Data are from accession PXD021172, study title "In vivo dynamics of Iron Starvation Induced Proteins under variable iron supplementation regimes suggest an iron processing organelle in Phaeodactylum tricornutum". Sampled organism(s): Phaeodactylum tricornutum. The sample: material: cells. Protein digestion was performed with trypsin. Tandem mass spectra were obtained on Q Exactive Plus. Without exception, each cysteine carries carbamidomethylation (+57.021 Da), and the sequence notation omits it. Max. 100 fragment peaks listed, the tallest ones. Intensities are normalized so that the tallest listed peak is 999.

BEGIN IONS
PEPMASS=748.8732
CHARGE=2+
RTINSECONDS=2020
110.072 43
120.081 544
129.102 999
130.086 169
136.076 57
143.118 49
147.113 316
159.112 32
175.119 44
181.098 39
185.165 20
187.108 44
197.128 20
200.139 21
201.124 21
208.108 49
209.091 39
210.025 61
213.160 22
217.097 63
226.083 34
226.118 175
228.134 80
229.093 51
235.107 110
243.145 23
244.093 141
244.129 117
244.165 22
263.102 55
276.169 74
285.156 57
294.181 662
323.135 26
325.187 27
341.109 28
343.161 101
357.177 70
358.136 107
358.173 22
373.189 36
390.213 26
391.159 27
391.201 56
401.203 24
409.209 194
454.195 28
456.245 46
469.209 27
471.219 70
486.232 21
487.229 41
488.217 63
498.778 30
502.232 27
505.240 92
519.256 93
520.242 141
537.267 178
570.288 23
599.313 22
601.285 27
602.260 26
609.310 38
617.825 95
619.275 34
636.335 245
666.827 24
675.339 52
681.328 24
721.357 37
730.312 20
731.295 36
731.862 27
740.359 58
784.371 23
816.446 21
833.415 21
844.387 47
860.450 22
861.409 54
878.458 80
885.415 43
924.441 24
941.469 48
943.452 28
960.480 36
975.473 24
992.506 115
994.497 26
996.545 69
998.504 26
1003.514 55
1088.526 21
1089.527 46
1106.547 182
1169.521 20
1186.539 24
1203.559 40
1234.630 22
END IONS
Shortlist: {"FDKNNEIVQDFK": 0.99}
Modifications: none
Precursor error: +0.8 ppm
Bonds covered: 10 of 11
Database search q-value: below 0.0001
Residues whose order the peaks leave open: E6-I7
Assignments:
  129.102 y1-H2O
  294.181 y2
  120.081 immonium F
  147.113 y1
  636.335 y5
  409.209 y3
  1106.547 y9
  537.267 y4
  130.086 y1-NH3
  244.093 int NE
  520.242 y4-NH3
  244.129 int DK
  992.506 y8
  235.107 a2
  358.136 int NNE
  343.161 int VQD
  617.825 y10++
  519.256 y4-H2O
  505.240 b4
  878.458 y7
  228.134 int VQ
  276.169 y2-H2O
  471.219 int NNEI
  357.177 int NEI
  488.217 b4-NH3
  740.359 prec-NH3++
  391.201 b3
  263.102 b2
  861.409 b7
  675.339 y11++
  229.093 int NN
  844.387 b7-NH3
  1089.527 y9-NH3
  456.245 int NEIV
  487.229 b4-H2O
  1203.559 b10
  609.310 y10-NH3++
  960.480 b8
  373.189 b3-H2O
  731.295 b6-NH3
  226.083 int NE-H2O
  619.275 b5
  943.452 b8-NH3
  391.159 int QDF
  602.260 b5-NH3
  975.473 y8-NH3
  1186.539 b10-NH3
  243.145 int KN
  358.173 int DKN
  860.450 y7-H2O
  213.160 int IV
  1234.630 y10
  1088.526 b9
  200.139 int VQ-CO
  486.232 int KNNE
  833.415 a7
  730.312 b6-H2O
  185.165 int IV-CO